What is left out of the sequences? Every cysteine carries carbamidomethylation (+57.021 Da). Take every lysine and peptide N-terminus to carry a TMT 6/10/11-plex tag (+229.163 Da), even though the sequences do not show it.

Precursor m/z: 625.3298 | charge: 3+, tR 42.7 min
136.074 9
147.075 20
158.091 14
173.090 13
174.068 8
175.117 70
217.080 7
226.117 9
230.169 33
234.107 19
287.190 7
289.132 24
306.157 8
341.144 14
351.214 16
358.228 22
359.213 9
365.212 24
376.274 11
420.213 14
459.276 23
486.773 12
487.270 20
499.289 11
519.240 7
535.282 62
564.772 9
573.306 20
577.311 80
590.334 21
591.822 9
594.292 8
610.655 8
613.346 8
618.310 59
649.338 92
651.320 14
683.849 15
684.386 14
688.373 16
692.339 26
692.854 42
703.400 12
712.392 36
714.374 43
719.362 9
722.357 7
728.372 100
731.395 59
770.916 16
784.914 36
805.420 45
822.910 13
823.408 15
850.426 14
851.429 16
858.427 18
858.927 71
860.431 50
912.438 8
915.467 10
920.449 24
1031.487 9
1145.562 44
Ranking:
1. GATNRPQDLDSAIMR 99%
Chemical formula: C74[13C]4H133N24[15N]O26S; Monoisotopic mass: 1872.9679 Da; Mass error: -0.2 ppm; Backbone bonds with an ion: 12 of 14; Measured neutral mass: 1872.968 Da
What each peak is: 158.09 is y(1)-NH3; 173.09 is int. AT; 175.12 is y(1); 226.12 is int. PQ; 230.17 is whole tag; 287.19 is b(1); 289.13 is y(2)-NH3; 306.16 is y(2); 341.14 is int. PQD; 358.23 is b(2); 365.21 is b(5)++; 459.28 is b(3); 535.28 is b(8)++; 564.77 is y(10)-NH3++; 577.31 is y(5); 591.82 is b(9)++; 649.34 is b(10)++; 683.85 is b(11)-H2O++; 692.34 is y(6); 692.85 is b(11)++; 712.39 is b(5)-NH3; 719.36 is b(12)-H2O++; 728.37 is b(12)++; 784.91 is b(13)++; 805.42 is y(7); 850.43 is b(14)++; 920.45 is y(8); 1031.49 is y(9)-NH3; 1145.56 is y(10)

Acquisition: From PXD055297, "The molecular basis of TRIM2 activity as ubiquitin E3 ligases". Species listed for the study: Homo sapiens and Mus musculus. Recorded for this sample: method: TMT isobaric labelling, high pH reversed-phase fractionation, nanoLC-MS/MS DDA; fraction: fraction 7. The proteins had been digested by trypsin. MS2 fragmentation method: HCD.